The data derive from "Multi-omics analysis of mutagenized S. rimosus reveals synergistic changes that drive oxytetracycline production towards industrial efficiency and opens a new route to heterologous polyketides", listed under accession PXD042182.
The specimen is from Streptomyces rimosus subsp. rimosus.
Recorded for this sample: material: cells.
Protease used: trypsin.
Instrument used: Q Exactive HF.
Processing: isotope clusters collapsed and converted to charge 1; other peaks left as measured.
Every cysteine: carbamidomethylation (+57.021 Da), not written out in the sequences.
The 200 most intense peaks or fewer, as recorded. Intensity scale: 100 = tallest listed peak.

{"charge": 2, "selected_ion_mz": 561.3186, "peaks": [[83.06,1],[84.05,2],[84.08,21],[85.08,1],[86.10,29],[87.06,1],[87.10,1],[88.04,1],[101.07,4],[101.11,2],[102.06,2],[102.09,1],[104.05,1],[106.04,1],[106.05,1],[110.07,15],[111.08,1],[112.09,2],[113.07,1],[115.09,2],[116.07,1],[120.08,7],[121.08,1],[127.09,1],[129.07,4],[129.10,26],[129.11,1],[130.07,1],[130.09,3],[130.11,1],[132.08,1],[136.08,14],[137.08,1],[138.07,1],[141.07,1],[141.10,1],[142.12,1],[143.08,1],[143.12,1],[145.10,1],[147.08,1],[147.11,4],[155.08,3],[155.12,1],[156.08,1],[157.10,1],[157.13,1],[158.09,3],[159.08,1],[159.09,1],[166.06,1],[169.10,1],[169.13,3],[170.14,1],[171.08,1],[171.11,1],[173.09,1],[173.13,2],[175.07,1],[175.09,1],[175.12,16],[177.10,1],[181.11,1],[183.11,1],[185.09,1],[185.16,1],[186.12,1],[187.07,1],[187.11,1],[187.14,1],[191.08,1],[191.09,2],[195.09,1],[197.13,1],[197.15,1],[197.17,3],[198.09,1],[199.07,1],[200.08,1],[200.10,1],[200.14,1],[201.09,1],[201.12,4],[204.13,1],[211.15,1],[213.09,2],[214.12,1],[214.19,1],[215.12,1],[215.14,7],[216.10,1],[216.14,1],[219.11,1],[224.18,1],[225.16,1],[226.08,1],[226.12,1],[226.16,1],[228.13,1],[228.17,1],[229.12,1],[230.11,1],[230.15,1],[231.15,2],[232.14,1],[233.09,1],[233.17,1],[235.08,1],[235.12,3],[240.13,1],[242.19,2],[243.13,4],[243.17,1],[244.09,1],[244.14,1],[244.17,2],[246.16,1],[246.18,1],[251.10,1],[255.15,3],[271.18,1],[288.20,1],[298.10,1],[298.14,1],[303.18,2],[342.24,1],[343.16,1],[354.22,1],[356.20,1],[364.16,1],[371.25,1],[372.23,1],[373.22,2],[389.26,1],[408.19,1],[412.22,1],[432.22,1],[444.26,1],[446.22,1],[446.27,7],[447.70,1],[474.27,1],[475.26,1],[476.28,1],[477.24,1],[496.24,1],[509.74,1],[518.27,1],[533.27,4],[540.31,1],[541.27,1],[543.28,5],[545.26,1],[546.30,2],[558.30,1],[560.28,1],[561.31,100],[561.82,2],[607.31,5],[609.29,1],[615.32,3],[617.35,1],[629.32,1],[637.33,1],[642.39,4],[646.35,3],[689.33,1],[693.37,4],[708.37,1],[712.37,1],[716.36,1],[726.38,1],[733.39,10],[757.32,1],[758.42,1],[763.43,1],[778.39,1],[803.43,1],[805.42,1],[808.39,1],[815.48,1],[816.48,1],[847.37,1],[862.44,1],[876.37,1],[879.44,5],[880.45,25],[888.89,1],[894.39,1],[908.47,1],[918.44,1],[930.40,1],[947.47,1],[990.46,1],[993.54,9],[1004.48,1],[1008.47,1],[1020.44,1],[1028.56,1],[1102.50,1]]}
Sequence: KLFSLTEAGR [confident]
Mods: none; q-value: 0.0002; Source protein: Transcriptional regulator YqjI (yqjI2, A0ABY3ZBP9); Position in protein: 120-129; Precursor neutral mass: 1120.623 Da
Peak identities: 84.05 [imm E-H2O]; 84.08 [imm K-NH3]; 85.08 [imm K-NH3 isotope]; 86.10 [imm L/I]; 87.10 [imm L/I isotope]; 101.11 [a1]; 102.06 [imm E]; 112.09 [imm R-NH3]; 120.08 [imm F]; 121.08 [imm F isotope]; 158.09 [y1-NH3]; 175.12 [y1]; 214.19 [a2]; 224.18 [b2-H2O]; 225.16 [b2-NH3]; 232.14 [y2]; 242.19 [b2]; 303.18 [y3]; 371.25 [b3-H2O]; 372.23 [b3-NH3]; 389.26 [b3]; 432.22 [y4]; 474.27 [b9++]; 533.27 [y5]; 646.35 [y6]; 716.36 [y7-NH3]; 733.39 [y7]; 862.44 [y8-H2O]; 880.45 [y8]; 993.54 [y9]